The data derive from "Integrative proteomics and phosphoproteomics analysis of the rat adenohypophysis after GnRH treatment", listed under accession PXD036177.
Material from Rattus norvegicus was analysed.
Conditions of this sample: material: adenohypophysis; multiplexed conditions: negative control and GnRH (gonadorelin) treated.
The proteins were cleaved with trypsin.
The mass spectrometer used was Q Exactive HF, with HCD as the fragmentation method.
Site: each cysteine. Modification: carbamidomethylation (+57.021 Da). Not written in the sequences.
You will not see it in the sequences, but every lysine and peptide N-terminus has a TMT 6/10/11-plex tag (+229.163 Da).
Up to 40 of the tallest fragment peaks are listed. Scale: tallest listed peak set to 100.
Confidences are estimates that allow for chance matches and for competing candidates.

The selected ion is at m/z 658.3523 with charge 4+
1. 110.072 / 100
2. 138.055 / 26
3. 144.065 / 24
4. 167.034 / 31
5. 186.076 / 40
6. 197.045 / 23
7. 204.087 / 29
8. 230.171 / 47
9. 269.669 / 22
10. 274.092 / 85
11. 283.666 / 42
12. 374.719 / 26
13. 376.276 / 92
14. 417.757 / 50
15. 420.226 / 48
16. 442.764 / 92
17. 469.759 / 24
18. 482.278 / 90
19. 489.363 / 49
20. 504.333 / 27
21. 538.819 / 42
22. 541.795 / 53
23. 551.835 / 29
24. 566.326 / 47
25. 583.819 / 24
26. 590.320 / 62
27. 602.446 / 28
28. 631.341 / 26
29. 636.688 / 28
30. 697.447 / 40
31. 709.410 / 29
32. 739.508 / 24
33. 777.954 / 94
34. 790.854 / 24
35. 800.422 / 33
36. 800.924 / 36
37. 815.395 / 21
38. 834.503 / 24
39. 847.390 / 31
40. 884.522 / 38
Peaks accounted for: y1 +K 376.28 | y2 +Q 504.33 | y5 +PPW 884.52 | y5(2+) 442.76 | b8(2+) 541.80 | b9(2+) +P 590.32 | b13(2+) 800.42 | cleaved tag 230.17 | b13(2+) iso1 800.92
Sequence: GGRPNEIEPPPPEM[Oxidation]PPWQK (confidence 0.90)
Mods: oxidation on M14 | Molecular formula: C113[13C]8H186N28[15N]2O33S | Calculated mass: 2629.3728 Da | Error: +2.8 ppm | Cleavages seen: 6 of 18 | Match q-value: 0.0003 | Precursor neutral mass: 2629.380 Da